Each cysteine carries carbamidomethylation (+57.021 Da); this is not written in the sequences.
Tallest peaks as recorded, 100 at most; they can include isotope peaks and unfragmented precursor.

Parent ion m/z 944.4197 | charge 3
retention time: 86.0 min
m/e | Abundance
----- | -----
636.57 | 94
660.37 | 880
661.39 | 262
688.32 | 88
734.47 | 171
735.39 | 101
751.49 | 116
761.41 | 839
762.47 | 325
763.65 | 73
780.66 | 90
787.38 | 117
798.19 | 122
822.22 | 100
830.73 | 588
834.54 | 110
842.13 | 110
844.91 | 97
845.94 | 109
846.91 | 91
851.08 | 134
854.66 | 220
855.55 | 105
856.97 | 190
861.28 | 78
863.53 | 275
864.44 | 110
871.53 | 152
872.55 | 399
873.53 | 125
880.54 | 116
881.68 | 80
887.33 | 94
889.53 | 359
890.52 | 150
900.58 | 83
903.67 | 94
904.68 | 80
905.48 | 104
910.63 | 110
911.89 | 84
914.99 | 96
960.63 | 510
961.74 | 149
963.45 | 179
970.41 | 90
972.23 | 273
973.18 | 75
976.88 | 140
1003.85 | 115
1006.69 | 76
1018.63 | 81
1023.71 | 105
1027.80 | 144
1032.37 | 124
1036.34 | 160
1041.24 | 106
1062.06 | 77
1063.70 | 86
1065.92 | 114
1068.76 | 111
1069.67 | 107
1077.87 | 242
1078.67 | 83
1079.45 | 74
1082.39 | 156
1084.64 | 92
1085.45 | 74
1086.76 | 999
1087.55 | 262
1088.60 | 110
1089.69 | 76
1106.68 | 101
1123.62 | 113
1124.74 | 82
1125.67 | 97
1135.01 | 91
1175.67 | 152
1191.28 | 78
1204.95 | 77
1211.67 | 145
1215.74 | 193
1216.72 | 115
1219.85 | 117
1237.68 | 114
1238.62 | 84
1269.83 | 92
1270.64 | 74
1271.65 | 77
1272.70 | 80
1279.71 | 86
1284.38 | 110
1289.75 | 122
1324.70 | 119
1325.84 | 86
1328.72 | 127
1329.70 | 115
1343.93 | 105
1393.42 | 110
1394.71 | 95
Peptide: VFFGNWENENSSMNSQAQTPTWEK
Confidence in the match: near certain, 99%
Next best: none
Mods: none; Monoisotopic mass: 2830.2293 Da; Error: +2.8 ppm; Intensity explained: 45%; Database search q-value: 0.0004; Species: Mesomycoplasma hyopneumoniae; Precursor neutral mass: 2830.237 Da; Stretches of unproven order: V1-F3, N5-W6, N8-E9, S12-M13, P20-K24
Fragment assignments: y5 (660.37), y5 iso1 (661.39), b6 (751.49), y6 (761.41), y6 iso1 (762.47), y14 2+ (798.19), y7-H2O (871.53), b15 2+ (872.55), b7 (880.54), b7 iso1 (881.68), y7 (889.53), y7 iso1 (890.52), y8 (960.63), y8 iso1 (961.74), y18 2+ (1041.24), b19 2+ (1086.76), y9 (1088.60), y9 iso1 (1089.69), b9 (1123.62), b9 iso1 (1124.74), y10 (1175.67), y20 2+ (1191.28), y21 2+ (1219.85), b10 (1237.68), b10 iso1 (1238.62), y11-H2O (1271.65), y11-NH3 (1272.70), y11 (1289.75), b11 (1324.70), b11 iso1 (1325.84)

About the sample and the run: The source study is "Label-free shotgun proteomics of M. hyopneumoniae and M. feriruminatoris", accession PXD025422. Species in the dataset: Mesomycoplasma hyopneumoniae 232 and Mycoplasma feriruminatoris. Recorded for this sample: strain: 232; material: cells; medium: Hayflick medium without glucose with 0.5% sodium pyruvate; time: 48 h growth. Enzyme: trypsin. Spectra were recorded on LTQ Orbitrap Velos using CID fragmentation. Fragments were measured at unit resolution, so match them within 0.5 m/z.